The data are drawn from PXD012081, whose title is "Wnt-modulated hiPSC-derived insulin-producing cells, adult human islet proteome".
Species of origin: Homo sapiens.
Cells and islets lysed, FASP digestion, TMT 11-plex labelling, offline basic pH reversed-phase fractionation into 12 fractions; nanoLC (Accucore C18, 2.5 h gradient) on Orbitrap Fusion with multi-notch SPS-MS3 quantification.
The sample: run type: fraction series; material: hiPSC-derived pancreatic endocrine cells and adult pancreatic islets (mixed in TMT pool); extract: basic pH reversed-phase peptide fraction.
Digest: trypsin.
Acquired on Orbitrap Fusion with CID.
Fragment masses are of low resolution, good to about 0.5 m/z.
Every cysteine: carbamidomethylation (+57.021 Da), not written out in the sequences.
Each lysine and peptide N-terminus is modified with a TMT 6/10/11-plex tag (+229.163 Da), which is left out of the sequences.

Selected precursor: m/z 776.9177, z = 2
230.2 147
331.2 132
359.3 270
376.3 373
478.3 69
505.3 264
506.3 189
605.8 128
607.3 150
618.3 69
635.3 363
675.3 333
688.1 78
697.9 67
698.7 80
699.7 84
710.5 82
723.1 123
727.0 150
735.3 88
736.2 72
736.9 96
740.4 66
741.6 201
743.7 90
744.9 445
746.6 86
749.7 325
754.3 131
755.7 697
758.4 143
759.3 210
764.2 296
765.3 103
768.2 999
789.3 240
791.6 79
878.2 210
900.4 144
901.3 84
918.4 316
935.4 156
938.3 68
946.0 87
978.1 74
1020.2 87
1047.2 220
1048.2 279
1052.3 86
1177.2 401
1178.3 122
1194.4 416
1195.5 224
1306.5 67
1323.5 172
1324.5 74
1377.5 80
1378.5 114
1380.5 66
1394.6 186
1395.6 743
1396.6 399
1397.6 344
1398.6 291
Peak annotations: 376.3 = y1, 505.3 = y2, 618.3 = y3, 675.3 = y4, 789.3 = y5, 918.4 = y6, 1047.2 = y7, 1194.4 = y8, 635.3 = b3, 764.2 = b4, 878.2 = b5, 935.4 = b6, 1048.2 = b7, 1177.2 = b8, 900.4 = y6-H2O, 331.2 = a1, 478.3 = a2, 607.3 = a3, 359.3 = b1 or y1-NH3, 768.2 = parent-H2O++, 765.3 = b4 isotope, 901.3 = y6-H2O isotope, 1178.3 = b8 isotope, 1195.5 = y8 isotope
Likeliest peptide: EFEENGLEK (high, 99%)
Mods: only the fixed ones | Chemical formula: C63[13C]8H111N13[15N]2O23 | Error: +1.4 ppm | Organism: Homo sapiens | Residues whose order the peaks leave open: none